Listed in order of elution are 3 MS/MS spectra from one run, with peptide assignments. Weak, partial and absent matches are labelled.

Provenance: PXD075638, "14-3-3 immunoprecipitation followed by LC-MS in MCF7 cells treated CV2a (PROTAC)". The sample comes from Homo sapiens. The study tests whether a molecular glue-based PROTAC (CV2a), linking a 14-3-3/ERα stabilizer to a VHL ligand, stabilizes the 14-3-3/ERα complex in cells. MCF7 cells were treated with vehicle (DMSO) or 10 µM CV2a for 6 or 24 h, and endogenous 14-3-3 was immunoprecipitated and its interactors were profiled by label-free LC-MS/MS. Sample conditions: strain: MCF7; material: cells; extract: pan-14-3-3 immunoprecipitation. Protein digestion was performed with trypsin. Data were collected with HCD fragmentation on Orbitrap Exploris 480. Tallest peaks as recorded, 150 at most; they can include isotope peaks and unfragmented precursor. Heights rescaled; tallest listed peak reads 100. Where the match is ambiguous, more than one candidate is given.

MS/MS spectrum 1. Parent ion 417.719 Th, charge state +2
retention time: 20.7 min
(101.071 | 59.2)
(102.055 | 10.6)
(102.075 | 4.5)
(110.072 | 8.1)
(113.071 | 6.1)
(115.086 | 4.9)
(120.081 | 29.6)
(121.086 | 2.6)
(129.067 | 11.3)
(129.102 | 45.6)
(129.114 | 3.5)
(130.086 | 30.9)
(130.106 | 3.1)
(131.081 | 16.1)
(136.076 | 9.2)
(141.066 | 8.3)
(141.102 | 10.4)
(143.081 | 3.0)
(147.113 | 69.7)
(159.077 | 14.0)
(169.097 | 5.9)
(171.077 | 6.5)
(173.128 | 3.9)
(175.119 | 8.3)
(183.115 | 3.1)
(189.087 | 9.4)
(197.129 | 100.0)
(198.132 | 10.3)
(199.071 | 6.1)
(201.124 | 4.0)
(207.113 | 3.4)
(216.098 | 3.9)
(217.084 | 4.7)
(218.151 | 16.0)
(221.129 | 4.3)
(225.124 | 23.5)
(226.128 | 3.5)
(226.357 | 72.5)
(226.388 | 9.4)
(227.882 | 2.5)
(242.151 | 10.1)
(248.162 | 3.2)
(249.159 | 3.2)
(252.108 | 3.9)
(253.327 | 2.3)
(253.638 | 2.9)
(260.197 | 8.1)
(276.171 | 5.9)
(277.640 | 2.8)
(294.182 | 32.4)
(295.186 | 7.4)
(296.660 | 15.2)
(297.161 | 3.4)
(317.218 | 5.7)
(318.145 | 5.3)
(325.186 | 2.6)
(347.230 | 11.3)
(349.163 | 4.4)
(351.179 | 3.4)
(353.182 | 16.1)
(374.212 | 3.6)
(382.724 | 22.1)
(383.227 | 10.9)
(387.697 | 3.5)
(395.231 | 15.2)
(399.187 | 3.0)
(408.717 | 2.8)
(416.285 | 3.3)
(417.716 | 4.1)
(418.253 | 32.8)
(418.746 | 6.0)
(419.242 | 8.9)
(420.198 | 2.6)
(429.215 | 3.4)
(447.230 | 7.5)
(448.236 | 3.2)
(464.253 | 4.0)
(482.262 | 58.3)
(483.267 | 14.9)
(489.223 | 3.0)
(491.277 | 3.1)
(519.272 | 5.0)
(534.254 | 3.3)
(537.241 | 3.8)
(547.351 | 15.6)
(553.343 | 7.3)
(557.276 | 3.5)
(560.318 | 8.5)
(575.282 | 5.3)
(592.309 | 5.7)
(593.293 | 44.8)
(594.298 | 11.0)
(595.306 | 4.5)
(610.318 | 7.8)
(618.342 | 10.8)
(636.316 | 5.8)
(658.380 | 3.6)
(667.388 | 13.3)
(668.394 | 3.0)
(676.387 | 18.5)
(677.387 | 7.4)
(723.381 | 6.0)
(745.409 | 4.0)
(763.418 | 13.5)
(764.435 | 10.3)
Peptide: no confident match

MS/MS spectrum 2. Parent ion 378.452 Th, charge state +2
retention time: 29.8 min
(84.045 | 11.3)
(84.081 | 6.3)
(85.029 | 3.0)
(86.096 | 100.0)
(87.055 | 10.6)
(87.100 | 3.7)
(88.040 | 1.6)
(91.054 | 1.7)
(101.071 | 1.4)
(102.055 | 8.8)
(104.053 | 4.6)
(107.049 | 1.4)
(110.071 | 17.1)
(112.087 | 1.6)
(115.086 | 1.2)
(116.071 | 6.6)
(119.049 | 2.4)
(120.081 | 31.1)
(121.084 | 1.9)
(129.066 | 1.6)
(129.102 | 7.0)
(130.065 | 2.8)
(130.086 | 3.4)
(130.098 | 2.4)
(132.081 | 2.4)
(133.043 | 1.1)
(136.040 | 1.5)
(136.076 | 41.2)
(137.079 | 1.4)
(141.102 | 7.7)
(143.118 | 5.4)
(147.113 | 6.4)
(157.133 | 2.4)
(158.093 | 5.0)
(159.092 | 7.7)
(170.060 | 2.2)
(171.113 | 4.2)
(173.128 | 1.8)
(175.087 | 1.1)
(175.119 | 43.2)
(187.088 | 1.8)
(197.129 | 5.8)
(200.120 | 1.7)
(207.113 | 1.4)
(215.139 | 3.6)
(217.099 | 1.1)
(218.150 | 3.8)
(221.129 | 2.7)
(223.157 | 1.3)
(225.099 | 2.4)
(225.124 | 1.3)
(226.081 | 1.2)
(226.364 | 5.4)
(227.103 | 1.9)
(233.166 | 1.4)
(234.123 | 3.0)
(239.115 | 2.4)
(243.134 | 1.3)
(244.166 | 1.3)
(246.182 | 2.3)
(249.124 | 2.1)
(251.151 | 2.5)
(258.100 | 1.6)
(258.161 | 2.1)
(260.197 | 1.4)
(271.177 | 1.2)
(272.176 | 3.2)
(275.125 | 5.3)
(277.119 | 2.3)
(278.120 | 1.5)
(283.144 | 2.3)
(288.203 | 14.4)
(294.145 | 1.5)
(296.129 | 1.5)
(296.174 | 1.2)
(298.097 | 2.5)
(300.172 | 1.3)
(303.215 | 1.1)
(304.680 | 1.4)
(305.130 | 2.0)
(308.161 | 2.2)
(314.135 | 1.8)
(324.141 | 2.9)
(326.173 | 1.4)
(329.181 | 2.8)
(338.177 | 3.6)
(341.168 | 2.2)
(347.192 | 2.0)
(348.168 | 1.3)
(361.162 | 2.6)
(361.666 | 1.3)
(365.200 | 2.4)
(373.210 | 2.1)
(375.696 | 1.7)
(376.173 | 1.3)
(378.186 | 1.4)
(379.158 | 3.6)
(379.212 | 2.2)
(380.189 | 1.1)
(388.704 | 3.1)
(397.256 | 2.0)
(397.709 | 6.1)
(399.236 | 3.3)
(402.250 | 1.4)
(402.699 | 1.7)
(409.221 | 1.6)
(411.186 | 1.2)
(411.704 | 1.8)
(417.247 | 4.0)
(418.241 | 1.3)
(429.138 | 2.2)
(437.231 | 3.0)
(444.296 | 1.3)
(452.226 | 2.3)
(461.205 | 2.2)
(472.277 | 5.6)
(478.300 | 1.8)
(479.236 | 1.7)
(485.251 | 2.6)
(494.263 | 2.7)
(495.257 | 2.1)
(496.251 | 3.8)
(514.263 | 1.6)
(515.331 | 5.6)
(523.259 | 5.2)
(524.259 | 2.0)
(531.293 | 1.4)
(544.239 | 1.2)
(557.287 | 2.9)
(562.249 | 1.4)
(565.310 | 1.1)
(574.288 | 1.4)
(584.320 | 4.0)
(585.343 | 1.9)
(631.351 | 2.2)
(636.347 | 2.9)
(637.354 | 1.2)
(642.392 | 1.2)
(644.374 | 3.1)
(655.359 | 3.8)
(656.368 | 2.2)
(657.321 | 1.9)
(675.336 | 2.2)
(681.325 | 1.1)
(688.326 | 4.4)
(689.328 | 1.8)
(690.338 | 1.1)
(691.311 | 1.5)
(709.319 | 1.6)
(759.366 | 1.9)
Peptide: no confident match
Seems to contain ions of: LASHLNLAMC[+57.0215]HLK, charge 4, m/z 377.70; its peaks: 147.113 y1; 260.197 y2; 397.256 y3; 409.221 b4; 557.287 y4; 636.347 b6; 688.326 y5; 759.366 y6

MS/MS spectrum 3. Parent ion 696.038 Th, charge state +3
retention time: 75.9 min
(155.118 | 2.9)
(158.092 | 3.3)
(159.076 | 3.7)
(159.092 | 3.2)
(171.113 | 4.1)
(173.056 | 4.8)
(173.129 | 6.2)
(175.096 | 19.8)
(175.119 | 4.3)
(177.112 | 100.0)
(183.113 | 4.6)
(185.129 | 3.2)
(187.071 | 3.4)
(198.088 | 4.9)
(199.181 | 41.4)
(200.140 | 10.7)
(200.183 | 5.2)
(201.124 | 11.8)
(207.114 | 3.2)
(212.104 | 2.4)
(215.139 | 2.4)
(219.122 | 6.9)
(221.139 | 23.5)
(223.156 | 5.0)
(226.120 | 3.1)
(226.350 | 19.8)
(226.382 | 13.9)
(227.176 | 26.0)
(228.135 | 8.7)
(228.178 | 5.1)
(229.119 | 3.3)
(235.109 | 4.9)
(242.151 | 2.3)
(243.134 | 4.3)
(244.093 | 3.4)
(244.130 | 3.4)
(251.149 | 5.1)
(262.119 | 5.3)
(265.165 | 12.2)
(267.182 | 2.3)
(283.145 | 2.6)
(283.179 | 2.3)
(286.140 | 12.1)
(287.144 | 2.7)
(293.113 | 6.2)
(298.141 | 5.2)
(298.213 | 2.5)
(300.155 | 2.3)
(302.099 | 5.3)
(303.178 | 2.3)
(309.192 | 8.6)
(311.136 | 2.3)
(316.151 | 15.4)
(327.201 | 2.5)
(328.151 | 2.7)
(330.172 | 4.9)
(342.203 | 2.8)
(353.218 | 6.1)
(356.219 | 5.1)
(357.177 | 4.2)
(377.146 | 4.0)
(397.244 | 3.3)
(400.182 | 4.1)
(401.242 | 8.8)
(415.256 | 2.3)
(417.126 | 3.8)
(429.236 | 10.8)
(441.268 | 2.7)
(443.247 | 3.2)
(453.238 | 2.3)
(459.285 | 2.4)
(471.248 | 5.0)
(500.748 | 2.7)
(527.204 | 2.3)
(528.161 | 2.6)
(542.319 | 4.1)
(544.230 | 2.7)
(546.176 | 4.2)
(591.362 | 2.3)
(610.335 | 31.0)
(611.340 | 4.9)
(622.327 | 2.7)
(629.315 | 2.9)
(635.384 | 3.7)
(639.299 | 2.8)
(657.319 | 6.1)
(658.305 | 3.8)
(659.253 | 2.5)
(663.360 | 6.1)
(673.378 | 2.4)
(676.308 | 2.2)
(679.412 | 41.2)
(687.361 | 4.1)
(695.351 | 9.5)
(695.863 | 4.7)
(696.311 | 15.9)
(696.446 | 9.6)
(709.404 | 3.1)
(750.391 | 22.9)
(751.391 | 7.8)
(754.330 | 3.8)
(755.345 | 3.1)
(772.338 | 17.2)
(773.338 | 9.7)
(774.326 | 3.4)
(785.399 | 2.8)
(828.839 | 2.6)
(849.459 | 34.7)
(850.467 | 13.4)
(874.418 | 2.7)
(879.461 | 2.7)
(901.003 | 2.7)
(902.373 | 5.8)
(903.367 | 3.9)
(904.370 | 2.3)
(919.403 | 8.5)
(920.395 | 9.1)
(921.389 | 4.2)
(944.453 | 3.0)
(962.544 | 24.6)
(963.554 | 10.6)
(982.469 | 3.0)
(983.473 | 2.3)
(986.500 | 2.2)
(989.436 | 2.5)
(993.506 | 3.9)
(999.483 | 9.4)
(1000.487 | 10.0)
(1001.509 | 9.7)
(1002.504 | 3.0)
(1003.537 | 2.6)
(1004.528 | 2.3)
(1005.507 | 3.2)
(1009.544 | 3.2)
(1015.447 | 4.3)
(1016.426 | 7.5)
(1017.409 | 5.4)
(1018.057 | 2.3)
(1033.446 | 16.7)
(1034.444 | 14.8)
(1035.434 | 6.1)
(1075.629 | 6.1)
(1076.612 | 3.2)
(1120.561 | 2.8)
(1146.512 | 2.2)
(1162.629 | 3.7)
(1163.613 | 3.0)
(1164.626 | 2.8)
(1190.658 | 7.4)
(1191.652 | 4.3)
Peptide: no peptide assigned